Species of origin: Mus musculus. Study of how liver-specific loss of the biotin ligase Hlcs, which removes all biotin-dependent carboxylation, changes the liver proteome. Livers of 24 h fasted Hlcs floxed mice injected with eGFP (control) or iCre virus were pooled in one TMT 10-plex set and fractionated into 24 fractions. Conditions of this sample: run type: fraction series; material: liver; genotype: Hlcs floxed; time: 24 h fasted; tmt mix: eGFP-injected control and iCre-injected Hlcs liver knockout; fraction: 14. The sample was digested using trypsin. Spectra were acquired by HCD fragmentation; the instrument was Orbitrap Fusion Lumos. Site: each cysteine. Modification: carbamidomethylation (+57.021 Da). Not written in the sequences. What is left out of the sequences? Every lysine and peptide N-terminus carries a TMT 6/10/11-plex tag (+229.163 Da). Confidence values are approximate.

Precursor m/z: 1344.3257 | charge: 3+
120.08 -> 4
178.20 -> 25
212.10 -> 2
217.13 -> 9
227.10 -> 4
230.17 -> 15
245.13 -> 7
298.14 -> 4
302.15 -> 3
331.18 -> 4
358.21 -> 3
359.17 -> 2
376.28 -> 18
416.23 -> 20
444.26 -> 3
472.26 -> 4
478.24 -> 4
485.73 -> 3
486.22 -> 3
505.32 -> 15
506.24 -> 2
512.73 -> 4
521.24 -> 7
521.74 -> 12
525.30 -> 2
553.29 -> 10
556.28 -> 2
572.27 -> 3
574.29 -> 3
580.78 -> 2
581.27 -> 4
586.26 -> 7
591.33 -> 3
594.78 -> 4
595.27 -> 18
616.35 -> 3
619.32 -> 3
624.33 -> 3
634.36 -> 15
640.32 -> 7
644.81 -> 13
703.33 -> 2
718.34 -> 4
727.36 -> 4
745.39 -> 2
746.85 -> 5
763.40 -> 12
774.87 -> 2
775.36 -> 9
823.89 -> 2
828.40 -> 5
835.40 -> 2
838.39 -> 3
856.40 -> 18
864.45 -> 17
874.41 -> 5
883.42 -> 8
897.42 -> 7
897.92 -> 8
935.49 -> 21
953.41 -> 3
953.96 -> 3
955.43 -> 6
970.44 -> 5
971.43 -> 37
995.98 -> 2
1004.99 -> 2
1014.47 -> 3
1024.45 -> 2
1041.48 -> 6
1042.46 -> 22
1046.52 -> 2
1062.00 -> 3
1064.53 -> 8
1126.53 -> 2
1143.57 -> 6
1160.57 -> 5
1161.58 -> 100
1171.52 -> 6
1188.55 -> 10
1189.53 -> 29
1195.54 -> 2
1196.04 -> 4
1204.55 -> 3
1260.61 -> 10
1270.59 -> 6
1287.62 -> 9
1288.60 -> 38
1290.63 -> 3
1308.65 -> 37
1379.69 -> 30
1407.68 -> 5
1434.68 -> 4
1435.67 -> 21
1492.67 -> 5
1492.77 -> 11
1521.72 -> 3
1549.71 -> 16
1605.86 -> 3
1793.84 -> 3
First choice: ADHSSEN(+0.98)AFVFGGPFLTDESSLLAFPEATEEEK
How sure: probable, 90%
Elemental formula: C175[13C]8H270N38[15N]2O62 | Error: +3.5 ppm | Matched intensity: 83% | Bonds covered: 29 of 32 | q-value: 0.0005 | Protein match: Carboxylesterase 3A (Ces3a, Q63880) | Position in protein: 458-490
Interpreted peaks:
120.08  imm. F
212.10  int(GGP)
217.13  int(PF-CO)
227.10  int(PE)
230.17  cleaved tag
245.13  int(PF)
298.14  int(PEA)
302.15  int(GPF)
358.21  int(PFL)
359.17  int(FGGP)
376.28  y1
416.23  b2
486.22  b7++
505.32  y2
512.73  b8-H2O++
521.74  b8++
525.30  a3
553.29  b3
574.29  int(PFLTD)
586.26  b9-H2O++
595.27  b9++
616.35  y3-H2O
634.36  y3
640.32  b4
644.81  b10++
703.33  int(PFLTDE)
718.34  b11++
727.36  b5
745.39  y4-H2O
746.85  b12++
763.40  y4
775.36  b13++
823.89  b14++
828.40  a6
838.39  b6-H2O
856.40  b6
864.45  y5
897.42  b15++
897.92  b15++ 13C
935.49  y6
953.41  b7-H2O
953.96  b16++
971.43  b7
995.98  b17-NH3++
1014.47  a8
1024.45  b8-H2O
1042.46  b8
1046.52  y7-H2O
1062.00  b18++
1064.53  y7
1126.53  b19++
1143.57  y8-H2O
1161.58  y8
1171.52  b9-H2O
1189.53  b9
1204.55  b21-H2O++
1260.61  a10
1270.59  b10-H2O
1288.60  b10
1290.63  y9-H2O
1308.65  y9
1379.69  y10
1407.68  a11
1435.67  b11
1492.77  y11
1521.72  a13
1549.71  b13
1605.86  y12
1793.84  b15